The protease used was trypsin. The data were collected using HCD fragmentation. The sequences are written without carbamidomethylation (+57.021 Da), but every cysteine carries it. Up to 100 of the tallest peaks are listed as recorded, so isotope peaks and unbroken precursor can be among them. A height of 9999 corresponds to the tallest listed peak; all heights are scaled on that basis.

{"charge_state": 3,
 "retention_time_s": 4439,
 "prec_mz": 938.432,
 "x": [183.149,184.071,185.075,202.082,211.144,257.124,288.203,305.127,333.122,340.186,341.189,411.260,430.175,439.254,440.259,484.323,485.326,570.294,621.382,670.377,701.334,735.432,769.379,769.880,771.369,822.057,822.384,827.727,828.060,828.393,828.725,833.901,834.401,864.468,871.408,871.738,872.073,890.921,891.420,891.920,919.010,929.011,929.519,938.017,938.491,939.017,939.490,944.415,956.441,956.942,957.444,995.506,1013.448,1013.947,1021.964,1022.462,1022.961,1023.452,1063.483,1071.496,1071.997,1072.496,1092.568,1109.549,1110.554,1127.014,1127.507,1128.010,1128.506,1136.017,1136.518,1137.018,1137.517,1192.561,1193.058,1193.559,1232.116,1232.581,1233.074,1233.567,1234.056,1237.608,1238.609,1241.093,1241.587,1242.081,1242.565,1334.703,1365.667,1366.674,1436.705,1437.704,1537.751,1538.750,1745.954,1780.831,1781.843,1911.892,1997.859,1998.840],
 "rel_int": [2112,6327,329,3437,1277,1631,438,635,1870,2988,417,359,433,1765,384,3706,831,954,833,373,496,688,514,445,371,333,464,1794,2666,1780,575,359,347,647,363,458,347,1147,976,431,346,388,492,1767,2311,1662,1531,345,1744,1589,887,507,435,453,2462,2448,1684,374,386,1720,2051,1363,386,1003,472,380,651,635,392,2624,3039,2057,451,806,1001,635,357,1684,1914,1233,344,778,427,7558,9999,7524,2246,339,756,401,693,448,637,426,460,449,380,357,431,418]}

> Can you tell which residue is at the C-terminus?
R, that is, arginine.

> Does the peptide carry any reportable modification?
Yes. On the peptide: carbamylation on the N-terminus.

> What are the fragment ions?
288.203 -> y2, 484.323 -> y4, 621.382 -> y5, 735.432 -> y6, 864.468 -> y7, 995.506 -> y8, 1109.549 -> y9, 1237.608 -> y10, 1365.667 -> y11, 1436.705 -> y12, 1537.751 -> y13, 769.379 -> y13++, 833.901 -> y14++, 1780.831 -> y15, 890.921 -> y15++, 1911.892 -> y16, 956.441 -> y16++, 1021.964 -> y17++, 1071.496 -> y18++, 1136.017 -> y19++, 1192.561 -> y20++, 1241.093 -> y21++, 827.727 -> y21+++, 871.408 -> y22+++, 202.082 -> b2, 333.122 -> b3, 430.175 -> b4, 771.369 -> b7, 1013.448 -> y17-NH3++, 1127.014 -> y19-H2O++, 1127.507 -> y19-NH3++, 1232.581 -> y21-NH3++, 184.071 -> b2-H2O, 305.127 -> a3, 183.149 -> int. PI-CO, 211.144 -> int. PI, 257.124 -> int. QQ, 340.186 -> int. PIE, 439.254 -> int. PIEV, 570.294 -> int. PIEVM, 701.334 -> int. PIEVMM, 185.075 -> b2-H2O isotope, 341.189 -> int. PIE isotope, 440.259 -> int. PIEV isotope, 485.326 -> y4 isotope, 769.880 -> y13++ isotope, 828.060 -> y21+++ isotope, 828.393 -> y21+++ 2nd isotope, 828.725 -> y21+++ 3rd isotope, 834.401 -> y14++ isotope, 871.738 -> y22+++ isotope, 872.073 -> y22+++ 2nd isotope, 891.420 -> y15++ isotope, 891.920 -> y15++ 2nd isotope, 956.942 -> y16++ isotope, 957.444 -> y16++ 2nd isotope, 1013.947 -> y17-NH3++ isotope, 1022.462 -> y17++ isotope, 1022.961 -> y17++ 2nd isotope, 1071.997 -> y18++ isotope, 1072.496 -> y18++ 2nd isotope, 1110.554 -> y9 isotope, 1128.010 -> y19-NH3++ isotope, 1128.506 -> y19-NH3++ 2nd isotope, 1136.518 -> y19++ isotope, 1137.018 -> y19++ 2nd isotope, 1137.517 -> y19++ 3rd isotope, 1193.058 -> y20++ isotope, 1193.559 -> y20++ 2nd isotope, 1233.074 -> y21-NH3++ isotope, 1233.567 -> y21-NH3++ 2nd isotope, 1238.609 -> y10 isotope, 1241.587 -> y21++ isotope, 1242.081 -> y21++ 2nd isotope, 1366.674 -> y11 isotope, 1437.704 -> y12 isotope, 1538.750 -> y13 isotope, 1781.843 -> y15 isotope

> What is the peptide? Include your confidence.
(carb)-SAMPIEVMMNETAQQNMENHPVIR
Posterior probability: 99%
Other possibilities: none